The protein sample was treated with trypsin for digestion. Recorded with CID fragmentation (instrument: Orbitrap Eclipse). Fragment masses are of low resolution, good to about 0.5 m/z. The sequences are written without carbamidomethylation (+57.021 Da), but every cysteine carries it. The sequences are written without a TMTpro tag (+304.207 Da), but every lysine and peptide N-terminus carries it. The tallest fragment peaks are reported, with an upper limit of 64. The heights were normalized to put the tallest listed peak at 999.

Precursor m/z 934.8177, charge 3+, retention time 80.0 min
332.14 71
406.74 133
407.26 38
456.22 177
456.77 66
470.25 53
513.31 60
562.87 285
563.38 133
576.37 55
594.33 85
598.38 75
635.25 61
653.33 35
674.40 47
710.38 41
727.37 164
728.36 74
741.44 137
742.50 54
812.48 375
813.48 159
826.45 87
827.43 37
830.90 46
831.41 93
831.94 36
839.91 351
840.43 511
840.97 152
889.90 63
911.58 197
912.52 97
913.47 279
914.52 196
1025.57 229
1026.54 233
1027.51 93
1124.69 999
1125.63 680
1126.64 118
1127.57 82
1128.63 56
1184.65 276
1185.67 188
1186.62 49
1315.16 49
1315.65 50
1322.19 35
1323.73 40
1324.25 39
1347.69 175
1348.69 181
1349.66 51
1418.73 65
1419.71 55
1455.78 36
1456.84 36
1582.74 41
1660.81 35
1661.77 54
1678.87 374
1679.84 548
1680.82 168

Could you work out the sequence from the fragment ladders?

The 3+ precursor at m/z 934.8177 corresponds to a neutral mass of 2801.431 Da.

y ladder (C-terminus first), start = water + proton (19.018):
y 470.25: +451.23 = a stretch that the mass alone does not identify
y 598.38: +128.13 = Q
y 727.37: +128.99 = E
y 826.45: +99.08 = V
y 913.47: +87.02 = S
y 1026.54: +113.07 = L/I
y 1127.57: +101.03 = T
y 1184.65: +57.08 = G
y 1347.69: +163.04 = Y
y 1418.73: +71.04 = A
y 1678.87: +260.14 = possibly E + M, or F + L/I, or L/I + M(+15.99), or P + Y
Whole peptide (MH+) minus the last y ion: 1123.57 = a stretch that the mass alone does not identify

In the b series, reading runs from the N-terminus and begins at a proton (1.007):
b 594.33: +593.32 = possibly C(+57.02) + E, after taking off the terminal +304.21
b 741.44: +147.11 = F
b 812.48: +71.04 = A
b 911.58: +99.10 = V
b 1025.57: +113.99 = N
b 1124.69: +99.12 = V
b 1455.78: +331.09 = a stretch that the mass alone does not identify

These steps get as far as <593.32>FAVNV<260.14>AYGTLSVEQ<451.23>, leaving the gaps open. L stands for leucine or isoleucine, which have the same mass.

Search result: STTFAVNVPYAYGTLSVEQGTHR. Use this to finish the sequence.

- (tmtpro)-STT: calculated 593.335, observed 593.32
- PY: calculated 260.116, observed 260.14
- GTHR: calculated 451.229, observed 451.23
The whole peptide comes to 2801.431 Da, against 2801.431 measured.

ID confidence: firm, 99%
Peaks accounted for: b8 = 1124.69 | b8 13C = 1125.63 | b5 = 812.48 | y15 = 1678.87 | y15^2 = 839.91 | b8^2 = 562.87 | y8 = 913.47 | y11 = 1184.65 | y9 = 1026.54 | b7 = 1025.57 | b6 = 911.58 | y8 13C = 914.52 | y11 13C = 1185.67 | y12 13C = 1348.69 | y12 = 1347.69 | y6 = 727.37 | b5 13C = 813.48 | b4 = 741.44 | b5^2 = 406.74 | b6 13C = 912.52 | y9 13C = 1027.51 | y7 = 826.45 | b3 = 594.33 | y10 = 1127.57 | y5 = 598.38 | y13 = 1418.73 | y10 13C = 1128.63 | b3-18 = 576.37 | y13 13C = 1419.71 | y15-17 = 1661.77 | b4 13C = 742.50 | y4 = 470.25 | b22^2 = 1315.16 | y12^2 = 674.40 | y15-18^2 = 830.90 | y7 13C = 827.43 | b11 13C = 1456.84 | b11 = 1455.78 | y15-18 = 1660.81